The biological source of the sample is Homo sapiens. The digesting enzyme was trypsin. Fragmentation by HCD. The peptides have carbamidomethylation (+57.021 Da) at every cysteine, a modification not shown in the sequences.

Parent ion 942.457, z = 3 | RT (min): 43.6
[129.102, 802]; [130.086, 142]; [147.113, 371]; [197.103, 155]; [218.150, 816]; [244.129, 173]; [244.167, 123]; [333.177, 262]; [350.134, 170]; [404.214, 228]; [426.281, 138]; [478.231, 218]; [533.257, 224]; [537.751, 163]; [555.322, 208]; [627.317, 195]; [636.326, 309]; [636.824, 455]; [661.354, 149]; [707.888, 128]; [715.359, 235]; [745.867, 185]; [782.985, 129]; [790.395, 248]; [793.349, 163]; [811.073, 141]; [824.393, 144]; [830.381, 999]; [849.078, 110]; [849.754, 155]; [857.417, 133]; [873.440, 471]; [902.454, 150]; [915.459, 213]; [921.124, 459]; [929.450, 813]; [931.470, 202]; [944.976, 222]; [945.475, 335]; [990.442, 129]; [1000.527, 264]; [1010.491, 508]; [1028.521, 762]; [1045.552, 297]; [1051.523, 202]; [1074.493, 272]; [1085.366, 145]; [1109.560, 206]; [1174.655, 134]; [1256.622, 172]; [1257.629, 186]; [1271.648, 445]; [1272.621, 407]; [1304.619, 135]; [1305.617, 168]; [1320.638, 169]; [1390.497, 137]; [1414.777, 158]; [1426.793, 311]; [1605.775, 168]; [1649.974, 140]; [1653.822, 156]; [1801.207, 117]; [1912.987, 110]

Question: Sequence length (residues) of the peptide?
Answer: Its length is 24 residues.

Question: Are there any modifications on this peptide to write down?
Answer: Yes, the peptide is modified: oxidation on M17.

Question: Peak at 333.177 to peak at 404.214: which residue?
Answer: The residue matching the gap of 71.037 is alanine (A), residue mass 71.037.

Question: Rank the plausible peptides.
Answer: GRVIECDVVKDYAFVHM(ox)EKEADAK 99%

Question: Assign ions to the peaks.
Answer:
ion	m/z
y(1)-H2O	129.102
y(1)-NH3	130.086
y(1)	147.113
b(2)-NH3	197.103
y(2)	218.150
internal-KD	244.129
y(3)	333.177
internal-DYA	350.134
y(4)	404.214
b(4)	426.281
internal-KDYA	478.231
y(5)	533.257
y(9)++	537.751
b(5)	555.322
b(11)-H2O++	627.317
b(11)++	636.326
b(11)++ M+1	636.824
y(6)	661.354
b(6)	715.359
y(7)	790.395
b(7)	830.381
precursor-CH4SO+++	921.124
b(8)	929.450
b(16)++	944.976
b(16)++ M+1	945.475
a(9)	1000.527
y(9)-CH4SO	1010.491
b(9)	1028.521
y(9)	1074.493
y(10)-CH4SO	1109.560
y(11)-CH4SO	1256.622
y(11)-CH4SO M+1	1257.629
b(11)	1271.648
b(22)++	1304.619
y(11)	1320.638

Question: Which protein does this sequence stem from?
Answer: RNA-binding protein 14 (RBM14, Q96PK6), residues 103 to 126.

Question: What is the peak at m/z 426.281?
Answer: The peak at m/z 426.281 is b(4): the first 4 residues (GRVI), charge 1+.

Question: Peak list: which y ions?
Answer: y1, y2, y3, y4, y5, y6, y7, y9 and y11.